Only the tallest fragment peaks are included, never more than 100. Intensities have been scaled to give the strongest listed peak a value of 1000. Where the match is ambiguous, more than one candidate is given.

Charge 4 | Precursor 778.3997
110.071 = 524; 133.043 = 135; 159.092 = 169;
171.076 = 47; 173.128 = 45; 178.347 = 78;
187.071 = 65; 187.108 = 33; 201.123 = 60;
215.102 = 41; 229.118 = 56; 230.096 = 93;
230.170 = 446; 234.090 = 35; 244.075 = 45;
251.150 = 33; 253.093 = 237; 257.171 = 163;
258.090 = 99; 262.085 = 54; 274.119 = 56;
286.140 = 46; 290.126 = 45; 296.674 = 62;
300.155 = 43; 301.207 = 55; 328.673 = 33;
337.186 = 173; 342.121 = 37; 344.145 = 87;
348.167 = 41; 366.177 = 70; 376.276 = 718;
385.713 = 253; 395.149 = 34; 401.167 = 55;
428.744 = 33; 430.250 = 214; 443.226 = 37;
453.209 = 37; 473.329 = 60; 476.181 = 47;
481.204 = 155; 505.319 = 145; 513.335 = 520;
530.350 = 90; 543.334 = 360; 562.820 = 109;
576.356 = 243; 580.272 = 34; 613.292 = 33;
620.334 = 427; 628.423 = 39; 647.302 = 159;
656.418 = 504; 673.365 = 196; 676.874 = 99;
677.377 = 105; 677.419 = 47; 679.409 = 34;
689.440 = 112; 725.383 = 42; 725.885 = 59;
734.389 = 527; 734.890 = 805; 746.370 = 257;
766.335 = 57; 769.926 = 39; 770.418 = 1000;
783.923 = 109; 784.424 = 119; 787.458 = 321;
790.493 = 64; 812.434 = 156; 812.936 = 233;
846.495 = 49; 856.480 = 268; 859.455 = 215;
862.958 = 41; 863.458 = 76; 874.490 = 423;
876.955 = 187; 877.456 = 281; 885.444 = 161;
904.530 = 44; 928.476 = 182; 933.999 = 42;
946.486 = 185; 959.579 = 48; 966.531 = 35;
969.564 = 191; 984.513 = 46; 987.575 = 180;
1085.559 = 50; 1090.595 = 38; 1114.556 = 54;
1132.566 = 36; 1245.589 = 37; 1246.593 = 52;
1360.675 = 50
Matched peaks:
  376.28 y1
  513.34 y2
  257.17 y2++
  673.37 y3
  337.19 y3++
  770.42 y4
  385.71 y4++
  885.44 y5
  443.23 y5++
  984.51 y6
  1085.56 y7
  1245.59 y8
  746.37 y17+++
  301.21 b1
  430.25 b2
  543.33 b3
  656.42 b4
  787.46 b5
  874.49 b6
  987.58 b7
  562.82 b8++
  620.33 b9++
  676.87 b10++
  734.39 b11++
  783.92 b12++
  812.43 b13++
  876.96 b14++
  328.67 y3-NH3++
  856.48 b6-H2O
  969.56 b7-H2O
  725.38 b11-H2O++
  628.42 a4
  846.50 a6
  959.58 a7
  173.13 int. SL-CO
  187.07 int. GE
  187.11 int. DV-CO
  201.12 int. SL
  215.10 int. DV
  229.12 int. DL
  230.10 int. PC[+57.0215]-CO
  234.09 int. C[+57.0215]T-CO
  244.08 int. C[+57.0215]T-H2O
  251.15 int. LH
  253.09 int. HD
  258.09 int. PC[+57.0215]
  262.09 int. C[+57.0215]T
  274.12 int. IC[+57.0215]
  286.14 int. VGE
  300.16 int. GEI
  344.15 int. DLD
  366.18 int. LHD
  395.15 int. PC[+57.0215]H
  401.17 int. DVGE
  453.21 int. SLHD
  476.18 int. C[+57.0215]TVD
  481.20 int. HDLD
  110.07 immonium H
  133.04 immonium C(cam)
  230.17 whole tag
  677.38 b10++ isotope
  725.89 b11-H2O++ isotope
  734.89 b11++ isotope
  784.42 b12++ isotope
  812.94 b13++ isotope
  877.46 b14++ isotope
  1246.59 y8 isotope
First choice: [+229.1629]-AELLMSLHDLDVGEIC[+57.0215]TVDPC[+57.0215]HK[+229.1629] (confidence 99%)
Formula: C128[13C]8H222N32[15N]2O42S3
Error: +1.4 ppm
Matched intensity: 82%
Backbone bonds with an ion: 22 of 22
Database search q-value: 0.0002
Protein's organism: Homo sapiens
Precursor neutral mass: 3109.570 Da
Residues whose order the peaks leave open: none

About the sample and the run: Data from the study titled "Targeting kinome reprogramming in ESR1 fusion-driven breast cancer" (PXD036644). The study covers Homo sapiens and Mus musculus. Conditions of this sample: material: patient-derived xenograft tumor; clinical group: ER-positive breast cancer; fraction: 05. Protease for the digest: trypsin. How were the spectra acquired? On LTQ Orbitrap, using HCD.